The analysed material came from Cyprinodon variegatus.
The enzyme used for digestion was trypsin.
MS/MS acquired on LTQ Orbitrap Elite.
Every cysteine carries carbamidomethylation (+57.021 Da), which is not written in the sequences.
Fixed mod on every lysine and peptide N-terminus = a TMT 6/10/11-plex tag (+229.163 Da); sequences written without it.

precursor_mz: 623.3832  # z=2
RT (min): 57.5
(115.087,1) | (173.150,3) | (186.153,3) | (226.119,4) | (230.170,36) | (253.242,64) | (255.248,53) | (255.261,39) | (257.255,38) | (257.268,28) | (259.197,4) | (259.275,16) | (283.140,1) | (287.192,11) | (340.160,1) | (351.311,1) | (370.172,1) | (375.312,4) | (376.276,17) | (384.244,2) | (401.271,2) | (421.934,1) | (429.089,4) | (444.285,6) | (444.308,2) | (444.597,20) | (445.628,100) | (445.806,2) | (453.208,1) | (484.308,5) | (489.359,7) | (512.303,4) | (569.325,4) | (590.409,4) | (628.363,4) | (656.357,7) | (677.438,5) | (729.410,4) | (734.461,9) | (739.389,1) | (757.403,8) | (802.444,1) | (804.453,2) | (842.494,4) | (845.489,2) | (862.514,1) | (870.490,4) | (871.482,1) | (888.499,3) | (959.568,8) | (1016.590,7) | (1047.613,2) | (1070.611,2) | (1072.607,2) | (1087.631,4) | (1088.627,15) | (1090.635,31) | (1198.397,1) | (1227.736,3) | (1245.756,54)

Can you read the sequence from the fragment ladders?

Precursor at m/z 623.3832 and 2+, hence neutral mass 1244.752 Da.

y series, reading in from the C-terminus, initial value water plus a proton (19.018):
y1 376.276: +357.258 = K(+229.16)
y2 489.359: +113.083 = L/I
y3 590.409: +101.050 = T
y4 677.438: +87.029 = S
y5 734.461: +57.023 = G
y6 862.514: +128.053 = Q
y7 959.568: +97.054 = P
Last y -> MH+ (whole peptide): 286.19 = G with the terminal +229.16

From the N-terminus, the b series, with one proton (1.007) as its origin:
b1 287.192: +286.185 = G with the terminal +229.16
b2 384.244: +97.052 = P
b3 512.303: +128.059 = Q
b4 569.325: +57.022 = G
b5 656.357: +87.032 = S
b6 757.403: +101.046 = T
b7 870.490: +113.087 = L/I
Whole peptide (MH+, less water) minus the last b ion: 357.26 = K(+229.16)

Sequence matched: GPQGSTIK (theoretical mass 1244.749 Da). These steps cannot tell L from I.

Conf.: 99%
Fragment ions: 230.170 = tag ion, 259.197 = a1, 287.192 = b1, 376.276 = y1, 384.244 = b2, 484.308 = a3, 489.359 = y2, 512.303 = b3, 569.325 = b4, 590.409 = y3, 628.363 = a5, 656.357 = b5, 677.438 = y4, 729.410 = a6, 734.461 = y5, 739.389 = b6-H2O, 757.403 = b6, 842.494 = a7, 845.489 = y6-NH3, 862.514 = y6, 870.490 = b7, 959.568 = y7, 1245.756 = prec